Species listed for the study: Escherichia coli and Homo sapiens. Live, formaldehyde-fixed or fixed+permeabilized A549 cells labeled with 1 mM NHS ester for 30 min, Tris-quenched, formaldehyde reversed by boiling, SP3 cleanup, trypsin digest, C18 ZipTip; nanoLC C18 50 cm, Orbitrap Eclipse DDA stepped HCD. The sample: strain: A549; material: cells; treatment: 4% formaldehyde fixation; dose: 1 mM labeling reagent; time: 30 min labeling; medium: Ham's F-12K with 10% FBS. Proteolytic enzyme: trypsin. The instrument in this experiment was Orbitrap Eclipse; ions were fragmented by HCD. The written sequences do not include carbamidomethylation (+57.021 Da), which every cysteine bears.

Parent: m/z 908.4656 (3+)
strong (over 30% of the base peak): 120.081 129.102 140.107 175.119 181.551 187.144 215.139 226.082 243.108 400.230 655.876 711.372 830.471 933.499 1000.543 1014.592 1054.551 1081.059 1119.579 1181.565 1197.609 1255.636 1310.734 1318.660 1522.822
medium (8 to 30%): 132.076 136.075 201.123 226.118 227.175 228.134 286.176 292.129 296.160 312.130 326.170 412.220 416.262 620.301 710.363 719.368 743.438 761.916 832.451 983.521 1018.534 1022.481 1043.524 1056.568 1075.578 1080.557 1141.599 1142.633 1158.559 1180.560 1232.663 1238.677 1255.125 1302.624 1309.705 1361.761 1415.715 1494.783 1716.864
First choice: TIAECLADELINAAK[Propionyl]GSSNSYAIKK
ID confidence: toss-up
Measured neutral mass: 2722.375 Da
Explained peaks:
- y1-H2O+, 129.102
- immonium Y, 136.075
- a2+, 187.144
- b2+, 215.139
- b3+, 286.176
- y19++, 1018.534
- y10+, 1054.551
- y11+, 1238.677
- y23++, 1255.125
- y23++ M+1, 1255.636
- y12+, 1309.705
- y14+, 1494.783